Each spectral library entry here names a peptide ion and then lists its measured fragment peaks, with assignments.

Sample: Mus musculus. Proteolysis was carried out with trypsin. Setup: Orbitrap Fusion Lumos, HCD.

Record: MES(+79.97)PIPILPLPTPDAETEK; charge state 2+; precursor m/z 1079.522
mass 157.097 int 0.060
mass 159.091 int 0.047
mass 163.123 int 0.094
mass 167.082 int 0.156
mass 183.149 int 0.455 label int. PI-CO
mass 211.144 int 0.354 label int. PI
mass 212.103 int 0.046
mass 252.171 int 0.564
mass 258.124 int 0.146
mass 261.091 int 0.096 label b2
mass 280.166 int 0.376
mass 284.125 int 0.062 label int. PDA
mass 296.124 int 0.051
mass 308.198 int 0.047 label int. PIP
mass 324.119 int 0.066
mass 324.229 int 0.246 label int. IPI
mass 329.161 int 0.175
mass 330.113 int 0.105 label b3-H3PO4
mass 363.204 int 0.064
mass 377.206 int 0.103 label y3
mass 378.143 int 0.122 label int. S(+79.97)PI
mass 381.215 int 0.050
mass 411.191 int 0.061 label int. PTPD
mass 413.168 int 0.115 label int. PDAE
mass 421.282 int 0.117 label int. PIPI
mass 427.165 int 0.173 label b4-H3PO4
mass 428.090 int 0.252 label b3
mass 490.302 int 0.070
mass 506.246 int 0.061 label y4
mass 512.255 int 0.354
mass 534.366 int 0.085 label int. PIPIL
mass 540.250 int 0.268 label b5-H3PO4
mass 577.284 int 0.214 label y5
mass 610.231 int 0.289 label a5
mass 611.252 int 0.116
mass 621.324 int 0.047 label int. PLPTPD
mass 637.303 int 0.056 label b6-H3PO4
mass 638.226 int 0.128 label b5
mass 643.259 int 0.051 label int. PDAETE
mass 653.335 int 0.055
mass 722.389 int 0.054
mass 726.391 int 0.093
mass 750.386 int 0.166 label b7-H3PO4
mass 771.350 int 0.078 label y7-H2O
mass 789.363 int 0.658 label y7
mass 821.397 int 0.068
mass 841.362 int 0.060
mass 863.470 int 0.101 label b8-H3PO4
mass 890.411 int 0.063 label y8
mass 900.399 int 0.050
mass 943.439 int 0.048 label b8-H2O
mass 969.454 int 0.136 label y9-H2O
mass 987.463 int 1.000 label y9
mass 1051.493 int 0.050
mass 1084.551 int 0.131
mass 1100.546 int 0.117 label y10
mass 1102.562 int 0.077
mass 1179.587 int 0.075 label y11-H2O
mass 1197.598 int 0.979 label y11
mass 1276.012 int 0.076
mass 1310.682 int 0.338 label y12
mass 1503.793 int 0.046 label y14-NH3
mass 1520.816 int 0.508 label y14
mass 1521.821 int 0.550 label y14 iso1
Confidence: 99%